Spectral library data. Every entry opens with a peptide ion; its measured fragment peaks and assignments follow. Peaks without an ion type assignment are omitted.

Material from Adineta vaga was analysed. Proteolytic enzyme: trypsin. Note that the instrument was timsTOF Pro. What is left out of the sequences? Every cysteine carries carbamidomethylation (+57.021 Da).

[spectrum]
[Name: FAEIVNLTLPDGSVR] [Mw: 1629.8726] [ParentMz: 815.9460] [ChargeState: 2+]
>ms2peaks
> 219.112   0.040 b2
> 314.173   0.035 int. AEI
> 327.203   0.049 int. IVN
> 348.155   0.464 b3
> 361.219   0.020 y3
> 413.239   0.066 int. AEIV
> 418.241   0.147 y4
> 433.245   0.231 a4
> 456.245   0.039 int. EIVN
> 461.240   0.364 b4
> 527.286   0.035 y10-H2O++
> 532.314   0.084 a5
> 533.268   0.049 y5
> 542.300   0.030 b5-H2O
> 560.308   0.192 b5
> 613.299   0.058 y6-NH3
> 630.321   1.000 y6
> 646.360   0.032 a6
> 657.325   0.151 b6-NH3
> 674.353   0.163 b6
> 743.404   0.433 y7
> 770.409   0.096 b7-NH3
> 787.435   0.169 b7
> 806.938   0.031 prec-H2O++
> 807.435   0.059 prec-NH3++
> 844.452   0.888 y8
> 870.468   0.057 b8-H2O
> 871.462   0.097 b8-NH3
> 888.482   0.098 b8
> 939.534   0.021 y9-H2O
> 957.537   0.293 y9
> 983.554   0.039 b9-H2O
> 1001.570   0.023 b9
> 1053.562   0.023 y10-H2O
> 1054.557   0.029 y10-NH3
> 1071.578   0.561 y10
> 1153.629   0.037 y11-NH3
> 1170.647   0.302 y11
> 1283.729   0.036 y12
Match probability: 99%

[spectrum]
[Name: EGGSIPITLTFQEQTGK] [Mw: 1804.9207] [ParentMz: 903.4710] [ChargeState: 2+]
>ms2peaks
> 305.181   0.061 y3
> 312.194   0.142 int. PIT
> 313.113   0.426 b4-H2O
> 331.127   0.196 b4
> 416.216   0.482 y4-NH3
> 426.199   0.819 b5-H2O
> 433.239   0.048 y4
> 444.211   0.393 b5
> 513.270   0.066 a6
> 523.253   0.124 b6-H2O
> 541.262   0.076 b6
> 562.285   0.069 y5
> 626.352   0.067 a7
> 636.337   0.175 b7-H2O
> 654.349   0.219 b7
> 672.865   0.063 y12-H2O++
> 673.306   0.038 y6-NH3
> 673.358   0.108 y12-NH3++
> 673.389   0.043 int. PITLTF
> 681.870   1.000 y12++
> 690.336   0.170 y6
> 737.382   0.168 b8-H2O
> 738.419   0.077 y13++
> 755.386   0.035 b8
> 837.410   0.227 y7
> 850.460   0.049 b9-H2O
> 868.471   0.065 b9
> 894.478   0.058 prec-H2O++
> 938.459   0.522 y8
> 951.518   0.064 b10-H2O
> 969.521   0.033 b10
> 1051.546   0.206 y9
> 1098.584   0.056 b11-H2O
> 1152.592   0.365 y10
> 1265.670   0.074 y11
> 1344.717   0.043 y12-H2O
> 1362.727   0.874 y12
Match probability: 99%